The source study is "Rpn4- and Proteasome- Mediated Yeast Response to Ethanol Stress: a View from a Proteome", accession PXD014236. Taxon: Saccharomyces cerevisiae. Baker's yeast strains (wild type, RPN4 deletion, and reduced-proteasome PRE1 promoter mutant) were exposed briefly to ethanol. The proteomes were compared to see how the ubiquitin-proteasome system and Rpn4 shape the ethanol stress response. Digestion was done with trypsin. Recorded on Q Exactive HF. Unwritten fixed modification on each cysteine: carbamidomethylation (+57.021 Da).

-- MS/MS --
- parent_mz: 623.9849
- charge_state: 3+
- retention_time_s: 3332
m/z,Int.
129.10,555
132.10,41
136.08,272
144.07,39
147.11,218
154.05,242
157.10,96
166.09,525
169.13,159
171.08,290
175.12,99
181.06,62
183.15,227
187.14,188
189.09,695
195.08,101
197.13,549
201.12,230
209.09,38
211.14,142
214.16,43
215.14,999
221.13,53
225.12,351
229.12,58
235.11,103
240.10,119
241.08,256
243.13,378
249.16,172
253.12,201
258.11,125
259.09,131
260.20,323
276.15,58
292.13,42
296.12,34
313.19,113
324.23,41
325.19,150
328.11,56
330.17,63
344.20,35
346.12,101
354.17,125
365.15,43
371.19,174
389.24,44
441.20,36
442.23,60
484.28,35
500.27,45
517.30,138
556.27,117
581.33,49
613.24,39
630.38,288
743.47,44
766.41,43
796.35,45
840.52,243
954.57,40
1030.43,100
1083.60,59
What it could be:
1) SEEEPSKENPILQELK	high, 99%
Chemical formula: C80H132N20O31
Mass error: -2.1 ppm
Matched intensity: 35%
Protein's organism: Saccharomyces cerevisiae
Order not shown by the fragments: S1-E3, E4-K7
What each peak is: 147.11 [y1]; 260.20 [y2]; 389.24 [y3]; 517.30 [y4]; 630.38 [y5]; 743.47 [y6]; 840.52 [y7]; 954.57 [y8]; 1083.60 [y9]; 346.12 [b3]; 1030.43 [b9]; 129.10 [y1-H2O]; 500.27 [y4-NH3]; 328.11 [b3-H2O]; 189.09 [a2]; 313.19 [internal PSK]; 324.23 [internal PIL]; 325.19 [internal NPI]; 371.19 [internal LQE]; 442.23 [internal EPSK]; 484.28 [internal ILQE]; 556.27 [internal PSKEN]; 581.33 [internal PILQE]